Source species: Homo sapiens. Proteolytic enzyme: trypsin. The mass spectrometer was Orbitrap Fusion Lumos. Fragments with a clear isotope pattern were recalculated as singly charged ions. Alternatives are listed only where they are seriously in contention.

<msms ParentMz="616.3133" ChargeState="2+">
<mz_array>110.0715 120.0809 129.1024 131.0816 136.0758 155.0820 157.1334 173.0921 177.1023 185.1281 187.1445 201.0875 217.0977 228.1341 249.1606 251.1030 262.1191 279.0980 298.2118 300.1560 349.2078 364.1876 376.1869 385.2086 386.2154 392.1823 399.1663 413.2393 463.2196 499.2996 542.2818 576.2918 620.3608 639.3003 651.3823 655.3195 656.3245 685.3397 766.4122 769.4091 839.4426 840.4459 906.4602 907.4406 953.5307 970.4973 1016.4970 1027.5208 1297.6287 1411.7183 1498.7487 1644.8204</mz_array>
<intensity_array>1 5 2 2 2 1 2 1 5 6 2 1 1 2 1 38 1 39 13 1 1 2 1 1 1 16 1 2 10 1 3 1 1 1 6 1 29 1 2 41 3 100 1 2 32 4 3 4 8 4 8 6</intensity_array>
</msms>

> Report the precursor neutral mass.
1230.612 Da [(m/z − 1.00728) × 2].

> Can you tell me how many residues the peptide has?
The peptide has 10 residues.

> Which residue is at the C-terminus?
Arginine (R).

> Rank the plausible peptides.
DYIALNEDLR[Label:13C(6)15N(4)]
Conf.: very strong

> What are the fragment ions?
imm. Y (136.0758); y1 (185.1281); internal LN (228.1341); a2 (251.1030); b2 (279.0980); y2 (298.2118); a3 (364.1876); y6^2+ (385.2086); b3 (392.1823); y3 (413.2393); b4 (463.2196); y4 (542.2818); y5-17 (639.3003); y5 (656.3245); y6 (769.4091); y7 (840.4459); y8 (953.5307)

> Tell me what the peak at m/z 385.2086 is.
m/z 385.2086: y6^2+, the last 6 residues (LNEDLR), charge 2+.

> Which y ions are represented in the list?
y1, y2, y3, y4, y5, y6, y7 and y8.

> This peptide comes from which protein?
HLA class I histocompatibility antigen, A alpha chain (HLA-A, P04439), residues 146 to 155; number of other genes with the same peptide: 4.